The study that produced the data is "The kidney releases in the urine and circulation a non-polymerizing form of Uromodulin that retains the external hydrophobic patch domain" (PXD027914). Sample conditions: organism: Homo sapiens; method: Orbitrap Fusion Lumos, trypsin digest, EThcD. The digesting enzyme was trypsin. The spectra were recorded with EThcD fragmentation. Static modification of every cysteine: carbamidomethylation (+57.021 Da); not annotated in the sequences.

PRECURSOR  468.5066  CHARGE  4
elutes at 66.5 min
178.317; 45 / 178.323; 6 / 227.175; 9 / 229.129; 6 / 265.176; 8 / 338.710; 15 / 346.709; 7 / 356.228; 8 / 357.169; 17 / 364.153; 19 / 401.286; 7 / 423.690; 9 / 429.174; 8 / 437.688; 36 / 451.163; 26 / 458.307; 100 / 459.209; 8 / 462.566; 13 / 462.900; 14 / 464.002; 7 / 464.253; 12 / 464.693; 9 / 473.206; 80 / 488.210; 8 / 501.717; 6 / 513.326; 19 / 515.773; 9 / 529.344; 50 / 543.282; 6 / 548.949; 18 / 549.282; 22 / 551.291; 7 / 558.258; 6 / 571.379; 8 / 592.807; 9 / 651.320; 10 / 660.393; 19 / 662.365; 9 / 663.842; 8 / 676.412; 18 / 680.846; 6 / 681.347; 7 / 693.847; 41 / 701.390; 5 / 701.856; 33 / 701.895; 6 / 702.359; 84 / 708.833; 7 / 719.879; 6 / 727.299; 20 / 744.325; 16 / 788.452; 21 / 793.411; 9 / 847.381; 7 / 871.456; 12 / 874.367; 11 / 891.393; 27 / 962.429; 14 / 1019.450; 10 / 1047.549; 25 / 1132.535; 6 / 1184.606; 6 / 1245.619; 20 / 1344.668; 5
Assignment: ILIVDDTASIHQDFRK
Confidence in the match: likely, 75%
Other candidates: LLIVDDTASIHQDFRK (long shot, 25%)
Measured neutral mass: 1869.997 Da
Ions assigned, assuming the first:
702.359 b13-H2O^2
549.282 y14^3 isotope
548.949 y14^3
464.253 z7^2
871.456 c15^2
651.320 z11^2
515.773 y8^2
592.807 y10-H2O^2
793.411 c14^2
662.365 c12^2
227.175 b2
571.379 c5
708.833 z12^2
551.291 y9^2
464.002 parent-H2O^4
719.879 c13^2
543.282 z9^2
1184.606 y10-H2O